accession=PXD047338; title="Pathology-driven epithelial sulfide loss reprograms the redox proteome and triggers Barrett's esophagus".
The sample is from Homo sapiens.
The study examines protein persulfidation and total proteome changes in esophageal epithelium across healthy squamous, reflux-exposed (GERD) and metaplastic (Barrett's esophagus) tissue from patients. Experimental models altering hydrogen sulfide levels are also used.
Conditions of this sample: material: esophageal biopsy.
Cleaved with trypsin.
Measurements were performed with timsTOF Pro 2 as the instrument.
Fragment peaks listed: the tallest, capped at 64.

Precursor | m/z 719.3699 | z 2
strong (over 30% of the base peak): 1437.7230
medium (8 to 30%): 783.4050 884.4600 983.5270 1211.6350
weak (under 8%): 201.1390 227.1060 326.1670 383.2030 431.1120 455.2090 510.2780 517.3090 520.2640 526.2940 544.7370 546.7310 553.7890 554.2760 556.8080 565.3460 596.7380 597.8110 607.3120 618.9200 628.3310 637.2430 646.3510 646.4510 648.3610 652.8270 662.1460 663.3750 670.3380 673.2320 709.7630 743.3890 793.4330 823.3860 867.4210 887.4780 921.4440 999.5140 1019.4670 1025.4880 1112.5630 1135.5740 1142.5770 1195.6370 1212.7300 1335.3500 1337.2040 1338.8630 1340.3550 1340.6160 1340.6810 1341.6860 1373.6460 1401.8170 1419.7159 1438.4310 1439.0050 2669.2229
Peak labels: [(517.3090, "y4"), (646.3510, "y5"), (783.4050, "y6"), (884.4600, "y7"), (983.5270, "y8"), (1112.5630, "y9"), (1211.6350, "y10"), (1340.6810, "y11"), (227.1060, "b2"), (326.1670, "b3"), (455.2090, "b4"), (554.2760, "b5"), (921.4440, "b8"), (1135.5740, "b10"), (628.3310, "y5-H2O"), (383.2030, "y6-H2O++"), (867.4210, "y7-NH3"), (597.8110, "y10-NH3++"), (1437.7230, "p"), (1341.6860, "y11 iso1")]
Possible identities: {"PEVEVTHETLQR": "99%"}
Calculated mass: 1436.7260 Da
Mass error: -0.5 ppm
Backbone bonds with an ion: 9 of 11
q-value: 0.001
Stretches of unproven order: T9-L10, Q11-R12